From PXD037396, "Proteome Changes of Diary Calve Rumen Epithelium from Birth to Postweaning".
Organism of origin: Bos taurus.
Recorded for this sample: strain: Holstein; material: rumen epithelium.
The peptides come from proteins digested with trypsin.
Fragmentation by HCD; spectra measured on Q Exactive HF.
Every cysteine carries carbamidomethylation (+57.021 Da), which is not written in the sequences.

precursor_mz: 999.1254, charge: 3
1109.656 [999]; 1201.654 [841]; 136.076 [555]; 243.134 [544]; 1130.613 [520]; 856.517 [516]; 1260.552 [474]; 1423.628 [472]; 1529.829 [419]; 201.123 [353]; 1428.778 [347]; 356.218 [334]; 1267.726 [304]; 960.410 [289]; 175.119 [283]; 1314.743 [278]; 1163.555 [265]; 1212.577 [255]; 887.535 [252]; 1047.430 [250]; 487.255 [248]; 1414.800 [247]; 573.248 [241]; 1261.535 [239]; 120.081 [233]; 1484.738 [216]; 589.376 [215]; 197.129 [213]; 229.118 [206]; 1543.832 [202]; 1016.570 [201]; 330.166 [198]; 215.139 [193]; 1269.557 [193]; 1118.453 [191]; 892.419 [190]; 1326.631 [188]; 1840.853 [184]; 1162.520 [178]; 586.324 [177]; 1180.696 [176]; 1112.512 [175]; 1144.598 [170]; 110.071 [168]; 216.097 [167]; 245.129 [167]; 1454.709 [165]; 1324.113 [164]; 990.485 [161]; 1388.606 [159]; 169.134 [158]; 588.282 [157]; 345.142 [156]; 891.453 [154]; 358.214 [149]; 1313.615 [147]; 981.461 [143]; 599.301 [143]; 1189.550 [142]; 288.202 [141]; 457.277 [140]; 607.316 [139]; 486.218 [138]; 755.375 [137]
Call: DLTNEVTGWLDGSAIYGSSHSWSDELR
Reliability: 90%
Mods: none
Formula: C130H191N35O47
Bonds covered: 10 of 26
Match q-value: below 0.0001
Residues whose order the peaks leave open: D1-L2, N4-E5, T7-S13, A14-I15, G17-H20, S21-E25
Fragment matches:
- 175.119: y1
- 288.202: y2
- 892.419: y7
- 1260.552: y11
- 1423.628: y12
- 1162.520: y21²⁺
- 229.118: b2
- 330.166: b3
- 573.248: b5
- 1388.606: b13
- 981.461: y18-H2O²⁺
- 1112.512: b10-NH3
- 201.123: a2
- 216.097: GSA internal
- 345.142: TNE internal
- 110.071: imm H
- 136.076: imm Y